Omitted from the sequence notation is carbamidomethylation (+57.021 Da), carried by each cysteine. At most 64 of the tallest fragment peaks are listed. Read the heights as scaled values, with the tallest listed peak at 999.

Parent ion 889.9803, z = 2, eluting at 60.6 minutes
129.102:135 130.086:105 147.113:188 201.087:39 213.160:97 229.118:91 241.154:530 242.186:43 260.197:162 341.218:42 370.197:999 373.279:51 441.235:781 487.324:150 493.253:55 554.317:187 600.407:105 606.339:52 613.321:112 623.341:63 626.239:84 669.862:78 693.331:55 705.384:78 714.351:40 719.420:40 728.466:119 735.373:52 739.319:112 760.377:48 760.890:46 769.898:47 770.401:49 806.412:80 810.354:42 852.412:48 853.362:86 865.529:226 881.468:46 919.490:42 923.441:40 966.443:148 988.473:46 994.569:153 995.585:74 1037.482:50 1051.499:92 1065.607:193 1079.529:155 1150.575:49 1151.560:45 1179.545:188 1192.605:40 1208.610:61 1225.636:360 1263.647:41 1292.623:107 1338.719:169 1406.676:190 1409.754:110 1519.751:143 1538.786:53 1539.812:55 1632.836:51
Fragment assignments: 147.113 is y1 +K; 260.197 is y2 +I; 373.279 is y3 +L; 487.324 is y4 +N; 600.407 is y5 +I; 728.466 is y6 +Q; 865.529 is y7 +H; 994.569 is y8 +E; 1065.607 is y9 +A; 1225.636 is y10 +C; 613.321 is y10 2+; 1338.719 is y11 +L; 669.862 is y11 2+; 1409.754 is y12 +A; 705.384 is y12 2+; 1538.786 is y13 +E; 769.898 is y13 2+; 241.154 is b2 +(fo)-LV; 370.197 is b3 +E; 441.235 is b4 +A; 554.317 is b5 +L; 714.351 is b6 +C; 1051.499 is b9 +AEH; 1179.545 is b10 +Q; 1292.623 is b11 +I; 1406.676 is b12 +N; 1519.751 is b13 +L; 760.377 is b13 2+; 1632.836 is b14 +I; 129.102 is y1-H2O; 130.086 is y1-NH3; 242.186 is y2-H2O; 1208.610 is y10-NH3; 760.890 is y13-H2O 2+; 213.160 is a2; 881.468 is precursor-NH3 2+; 201.087 is EA internal; 229.118 is VE internal; 341.218 is INL internal; 493.253 is HQIN internal; 770.401 is y13 2+ isotope
ID: (fo)-LVEALCAEHQINLIK
Match confidence: 85%
Not ruled out: none of these - 15%
Modified residues: formylation on the N-terminus
Elemental formula: C78H131N21O24S
Monoisotopic mass: 1777.9397 Da
Share of listed intensity explained: 81%
Backbone bonds with an ion: 13 of 14
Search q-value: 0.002
From protein: Small ribosomal subunit protein eS12 (RPS12, P25398)
Position in protein: 64-78
Measured neutral mass: 1777.946 Da
Order not shown by the fragments: L1-V2

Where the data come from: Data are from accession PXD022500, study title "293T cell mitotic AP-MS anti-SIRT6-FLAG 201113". The sample was taken from Homo sapiens. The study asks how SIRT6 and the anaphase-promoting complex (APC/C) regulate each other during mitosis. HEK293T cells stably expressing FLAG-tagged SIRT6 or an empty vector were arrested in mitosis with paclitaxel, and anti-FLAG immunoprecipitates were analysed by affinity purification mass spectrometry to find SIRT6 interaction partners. Sample details: strain: HEK293T; material: cells; treatment: paclitaxel (mitotic arrest); time: mitosis; medium: DMEM with 10% fetal bovine serum; extract: anti-FLAG immunoprecipitation, in-gel digest. The proteins were cleaved with trypsin. Instrument: Q Exactive HF; fragmentation: HCD.